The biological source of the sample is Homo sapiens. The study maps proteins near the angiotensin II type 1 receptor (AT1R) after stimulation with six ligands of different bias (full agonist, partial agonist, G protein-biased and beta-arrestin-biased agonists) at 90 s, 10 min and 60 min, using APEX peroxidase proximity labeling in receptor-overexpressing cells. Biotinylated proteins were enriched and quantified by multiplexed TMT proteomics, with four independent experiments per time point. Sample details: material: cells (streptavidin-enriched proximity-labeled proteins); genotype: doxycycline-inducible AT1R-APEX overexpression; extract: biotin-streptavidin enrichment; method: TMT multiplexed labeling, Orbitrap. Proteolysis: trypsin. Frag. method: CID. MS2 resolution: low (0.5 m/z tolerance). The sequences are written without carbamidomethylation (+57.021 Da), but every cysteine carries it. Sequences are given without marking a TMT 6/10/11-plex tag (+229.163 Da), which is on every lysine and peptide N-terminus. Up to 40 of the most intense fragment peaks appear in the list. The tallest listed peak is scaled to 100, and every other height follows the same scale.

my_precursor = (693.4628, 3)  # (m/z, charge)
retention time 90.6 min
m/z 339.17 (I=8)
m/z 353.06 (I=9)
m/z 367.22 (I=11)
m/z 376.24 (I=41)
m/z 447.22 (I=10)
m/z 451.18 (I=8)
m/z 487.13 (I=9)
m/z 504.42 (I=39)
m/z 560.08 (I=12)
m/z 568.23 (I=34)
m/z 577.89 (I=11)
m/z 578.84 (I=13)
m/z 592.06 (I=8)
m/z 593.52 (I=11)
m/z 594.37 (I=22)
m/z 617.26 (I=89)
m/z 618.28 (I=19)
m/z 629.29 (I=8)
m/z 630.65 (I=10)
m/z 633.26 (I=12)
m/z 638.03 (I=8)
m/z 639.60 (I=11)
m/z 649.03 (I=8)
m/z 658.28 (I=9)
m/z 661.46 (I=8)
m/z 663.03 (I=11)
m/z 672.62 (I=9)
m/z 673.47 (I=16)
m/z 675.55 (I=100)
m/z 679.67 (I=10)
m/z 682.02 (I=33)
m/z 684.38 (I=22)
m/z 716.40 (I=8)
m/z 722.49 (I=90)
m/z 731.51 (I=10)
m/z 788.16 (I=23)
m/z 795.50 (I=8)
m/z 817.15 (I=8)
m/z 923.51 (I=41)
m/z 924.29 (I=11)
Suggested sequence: ILLLLQPLQTVIQK - 0.99
Elemental formula: C93[13C]8H178N20[15N]2O23
Calculated monoisotopic mass: 2077.3644 Da
Error: +1.0 ppm
Matched intensity: 50%
Backbone bonds with an ion: 6 of 13
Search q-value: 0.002
Protein's organism: Homo sapiens
Precursor neutral mass: 2077.367 Da
Annotated peaks:
* 722.49 = b11-H2O++
* 617.26 = y3
* 376.24 = y1
* 923.51 = b6
* 504.42 = y2
* 682.02 = b10++
* 788.16 = b12++
* 618.28 = y3 isotope
* 731.51 = b11++
* 487.13 = y2-NH3
* 716.40 = y4
* 795.50 = b5